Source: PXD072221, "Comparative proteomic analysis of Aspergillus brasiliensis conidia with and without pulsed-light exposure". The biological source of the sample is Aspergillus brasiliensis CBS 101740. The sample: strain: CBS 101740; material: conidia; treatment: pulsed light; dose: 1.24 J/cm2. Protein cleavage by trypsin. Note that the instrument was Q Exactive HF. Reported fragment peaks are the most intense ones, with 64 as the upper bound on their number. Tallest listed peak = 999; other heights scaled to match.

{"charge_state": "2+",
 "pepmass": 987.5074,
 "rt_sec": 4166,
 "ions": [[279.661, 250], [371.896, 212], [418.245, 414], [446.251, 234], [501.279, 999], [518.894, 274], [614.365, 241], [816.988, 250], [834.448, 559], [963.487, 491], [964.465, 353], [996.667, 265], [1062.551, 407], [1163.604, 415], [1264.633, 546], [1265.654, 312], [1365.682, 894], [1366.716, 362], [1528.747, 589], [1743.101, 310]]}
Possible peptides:
1) FAGGLYTTTVEGYIPATGR (90%)
PTMs: none
Chemical formula: C90H136N22O28
Theoretical neutral mass: 1972.9894 Da
Precursor error: +5.5 ppm
Matched intensity: 61%
Backbone bonds with an ion: 9 of 18
Protein: proline--tRNA ligase (ASPBRDRAFT_187593, A0A1L9U5D7)
Location: 290-308
Precursor neutral mass: 1973.000 Da
Peaks accounted for: 501.279 [y5], 614.365 [y6], 834.448 [y8], 963.487 [y9], 1062.551 [y10], 1163.604 [y11], 1264.633 [y12], 1365.682 [y13], 1528.747 [y14]